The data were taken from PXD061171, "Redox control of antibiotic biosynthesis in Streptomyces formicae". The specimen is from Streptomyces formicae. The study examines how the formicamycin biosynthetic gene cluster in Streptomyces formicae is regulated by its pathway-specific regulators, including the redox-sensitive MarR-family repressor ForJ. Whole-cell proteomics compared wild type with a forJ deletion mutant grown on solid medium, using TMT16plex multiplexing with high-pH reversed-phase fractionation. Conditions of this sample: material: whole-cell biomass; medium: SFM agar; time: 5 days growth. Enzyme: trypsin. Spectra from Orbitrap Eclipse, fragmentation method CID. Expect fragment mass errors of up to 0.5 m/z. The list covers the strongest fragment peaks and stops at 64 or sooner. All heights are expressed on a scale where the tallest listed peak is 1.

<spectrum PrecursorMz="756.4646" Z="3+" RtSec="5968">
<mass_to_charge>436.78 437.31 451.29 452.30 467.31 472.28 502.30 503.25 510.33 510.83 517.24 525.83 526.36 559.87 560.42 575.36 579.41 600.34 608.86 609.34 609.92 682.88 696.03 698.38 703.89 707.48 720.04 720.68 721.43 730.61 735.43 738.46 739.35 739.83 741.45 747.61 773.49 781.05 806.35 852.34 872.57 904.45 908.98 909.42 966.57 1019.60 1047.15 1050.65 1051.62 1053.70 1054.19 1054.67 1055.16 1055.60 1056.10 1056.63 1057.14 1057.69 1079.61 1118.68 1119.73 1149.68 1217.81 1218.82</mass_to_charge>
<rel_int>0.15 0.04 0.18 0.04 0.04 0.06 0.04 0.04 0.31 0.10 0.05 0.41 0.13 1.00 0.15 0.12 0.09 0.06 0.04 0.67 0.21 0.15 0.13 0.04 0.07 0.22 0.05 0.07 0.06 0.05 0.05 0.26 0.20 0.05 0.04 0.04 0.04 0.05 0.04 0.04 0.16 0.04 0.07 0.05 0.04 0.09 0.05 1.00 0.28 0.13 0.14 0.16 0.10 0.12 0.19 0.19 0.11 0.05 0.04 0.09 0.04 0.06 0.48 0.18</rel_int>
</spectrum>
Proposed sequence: [TMTpro]-VVVGGGVFVVPFVQQK[TMTpro] 0.99
Calculated mass: 2266.3699 Da
Matched intensity: 60%
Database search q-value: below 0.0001
Assignments:
b7(2+)	436.78
y1	451.29
y1+i	452.30
b8(2+)	510.33
y6(2+)	525.83
b9(2+)	559.87
y7(2+)	575.36
y2	579.41
b10(2+)	609.34
y3	707.48
b6	773.49
b13(2+)	781.05
b7	872.57
b8	1019.60
y6	1050.65
y6+i	1051.62
b9	1118.68
b9+i	1119.73
y7	1149.68
b10	1217.81
b10+i	1218.82